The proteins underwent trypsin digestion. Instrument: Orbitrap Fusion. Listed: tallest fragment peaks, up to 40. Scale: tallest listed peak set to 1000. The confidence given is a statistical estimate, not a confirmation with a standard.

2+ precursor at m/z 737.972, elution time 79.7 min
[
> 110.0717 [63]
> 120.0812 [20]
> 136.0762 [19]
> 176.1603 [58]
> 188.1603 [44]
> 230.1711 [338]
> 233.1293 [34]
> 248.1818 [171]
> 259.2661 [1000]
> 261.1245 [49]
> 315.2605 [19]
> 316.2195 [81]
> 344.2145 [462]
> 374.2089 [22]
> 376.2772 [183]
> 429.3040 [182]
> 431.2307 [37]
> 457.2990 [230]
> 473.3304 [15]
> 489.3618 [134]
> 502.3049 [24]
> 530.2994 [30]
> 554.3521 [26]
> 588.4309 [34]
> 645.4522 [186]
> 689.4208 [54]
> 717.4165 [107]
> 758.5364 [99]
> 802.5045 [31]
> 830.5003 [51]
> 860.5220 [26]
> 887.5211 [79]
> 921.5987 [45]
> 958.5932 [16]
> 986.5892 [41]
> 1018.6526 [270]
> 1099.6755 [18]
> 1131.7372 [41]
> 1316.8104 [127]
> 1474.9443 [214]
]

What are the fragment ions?
y1 (376.28), y2 (489.36), y3 (588.43), y4 (645.45), y5 (758.54), y6 (921.60), y7 (1018.65), y8 (1131.74), b1 (344.21), b2 (457.30), b3 (554.35), b4 (717.42), b5 (830.50), b6 (887.52), b7 (986.59), b8 (1099.68), a1 (316.22), a2 (429.30), a4 (689.42), a5 (802.50), a7 (958.59), p (1474.94), int. PY-CO (233.13), int. PY (261.12), int. LPY (374.21), int. PYIG (431.23), int. PYIGV (530.30), imm. Y (136.08), whole tag (230.17)

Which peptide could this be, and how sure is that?
(+229.16)-NLPYIGVLK(+229.16) (firm)